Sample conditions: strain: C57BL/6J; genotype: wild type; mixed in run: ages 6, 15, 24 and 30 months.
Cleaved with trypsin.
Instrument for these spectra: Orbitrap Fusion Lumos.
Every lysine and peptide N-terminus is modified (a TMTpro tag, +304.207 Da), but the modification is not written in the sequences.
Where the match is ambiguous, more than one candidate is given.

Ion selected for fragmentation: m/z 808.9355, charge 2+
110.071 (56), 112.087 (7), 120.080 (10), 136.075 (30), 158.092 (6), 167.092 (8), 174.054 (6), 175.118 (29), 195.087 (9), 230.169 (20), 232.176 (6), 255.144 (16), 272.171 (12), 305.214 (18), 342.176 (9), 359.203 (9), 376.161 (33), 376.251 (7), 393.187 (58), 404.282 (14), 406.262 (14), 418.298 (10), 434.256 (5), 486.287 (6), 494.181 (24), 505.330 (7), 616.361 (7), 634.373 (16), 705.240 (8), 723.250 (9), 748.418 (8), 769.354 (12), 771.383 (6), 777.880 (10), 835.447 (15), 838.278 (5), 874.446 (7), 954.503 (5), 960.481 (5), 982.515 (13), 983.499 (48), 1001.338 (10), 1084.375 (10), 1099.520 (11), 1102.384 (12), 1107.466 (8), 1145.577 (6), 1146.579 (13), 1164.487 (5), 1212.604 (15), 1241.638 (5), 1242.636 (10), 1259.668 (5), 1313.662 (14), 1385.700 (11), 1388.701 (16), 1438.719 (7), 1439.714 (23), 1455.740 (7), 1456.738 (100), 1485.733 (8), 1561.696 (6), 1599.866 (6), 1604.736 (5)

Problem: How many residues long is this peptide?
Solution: The peptide is 12 residues long.

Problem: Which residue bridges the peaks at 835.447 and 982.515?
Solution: Spacing 147.068 -> phenylalanine (F), residue mass 147.068.

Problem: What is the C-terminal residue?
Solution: R (arginine).

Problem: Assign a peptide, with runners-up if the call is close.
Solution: TLDSGGFYISPR (99%)

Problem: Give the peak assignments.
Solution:
ion	m/z
y1	175.118
y2	272.171
y3	359.203
y9	983.499
b1	406.262
b3	634.373
b6	835.447
b7	982.515
b8	1145.577
y1-NH3	158.092
y2-NH3	255.144
y3-NH3	342.176
b3-H2O	616.361
R-NH3 immonium	112.087
F immonium	120.080
Y immonium	136.075
intact tag	305.214

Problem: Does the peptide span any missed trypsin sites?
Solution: None present.